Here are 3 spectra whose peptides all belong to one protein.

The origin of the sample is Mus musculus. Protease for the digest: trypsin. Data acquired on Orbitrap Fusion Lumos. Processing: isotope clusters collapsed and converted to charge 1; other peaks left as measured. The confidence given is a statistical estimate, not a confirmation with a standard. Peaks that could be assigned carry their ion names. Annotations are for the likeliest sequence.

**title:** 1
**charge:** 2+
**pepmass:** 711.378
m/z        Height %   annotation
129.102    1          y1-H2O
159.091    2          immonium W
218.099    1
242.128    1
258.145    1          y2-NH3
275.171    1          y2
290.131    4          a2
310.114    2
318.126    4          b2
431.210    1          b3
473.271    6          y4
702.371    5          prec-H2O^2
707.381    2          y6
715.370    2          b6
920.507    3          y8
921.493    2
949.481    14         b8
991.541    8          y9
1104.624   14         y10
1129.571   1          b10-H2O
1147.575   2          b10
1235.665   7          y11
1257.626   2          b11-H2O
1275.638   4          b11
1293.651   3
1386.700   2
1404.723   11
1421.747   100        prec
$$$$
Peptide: WMLAGRPHPTQK (99%)

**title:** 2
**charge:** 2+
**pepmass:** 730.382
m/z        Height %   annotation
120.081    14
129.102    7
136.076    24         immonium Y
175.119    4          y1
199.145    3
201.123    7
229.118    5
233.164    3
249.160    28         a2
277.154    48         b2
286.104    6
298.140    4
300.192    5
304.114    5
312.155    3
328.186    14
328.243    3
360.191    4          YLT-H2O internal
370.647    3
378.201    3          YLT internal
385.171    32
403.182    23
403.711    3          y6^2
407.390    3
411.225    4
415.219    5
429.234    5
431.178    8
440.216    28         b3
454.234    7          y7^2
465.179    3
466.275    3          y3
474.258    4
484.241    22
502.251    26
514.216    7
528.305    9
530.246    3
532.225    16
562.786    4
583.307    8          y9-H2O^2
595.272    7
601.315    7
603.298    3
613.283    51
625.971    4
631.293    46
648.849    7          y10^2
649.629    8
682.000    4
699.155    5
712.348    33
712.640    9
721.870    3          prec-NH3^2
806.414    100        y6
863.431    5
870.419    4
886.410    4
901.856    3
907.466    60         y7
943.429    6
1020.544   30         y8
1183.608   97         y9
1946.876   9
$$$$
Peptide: YLYLTPQDYKR (99%)

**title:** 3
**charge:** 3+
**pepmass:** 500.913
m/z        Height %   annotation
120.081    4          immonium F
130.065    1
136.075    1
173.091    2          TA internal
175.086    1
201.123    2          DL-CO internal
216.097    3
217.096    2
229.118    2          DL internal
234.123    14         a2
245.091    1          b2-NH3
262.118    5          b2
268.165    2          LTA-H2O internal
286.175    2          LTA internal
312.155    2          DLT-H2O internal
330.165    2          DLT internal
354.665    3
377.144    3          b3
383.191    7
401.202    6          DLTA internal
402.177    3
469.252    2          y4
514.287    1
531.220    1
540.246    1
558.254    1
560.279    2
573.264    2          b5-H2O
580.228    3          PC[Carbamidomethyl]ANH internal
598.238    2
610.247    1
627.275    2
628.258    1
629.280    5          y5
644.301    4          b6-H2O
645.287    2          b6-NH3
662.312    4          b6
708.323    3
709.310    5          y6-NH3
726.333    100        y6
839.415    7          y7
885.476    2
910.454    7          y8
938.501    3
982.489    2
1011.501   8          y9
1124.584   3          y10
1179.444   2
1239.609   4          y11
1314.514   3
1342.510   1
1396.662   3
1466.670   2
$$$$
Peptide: NFDLTAIPC[Carbamidomethyl]ANHK (99%)

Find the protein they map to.
Acetyl-CoA carboxylase 1 (Acaca, Q5SWU9).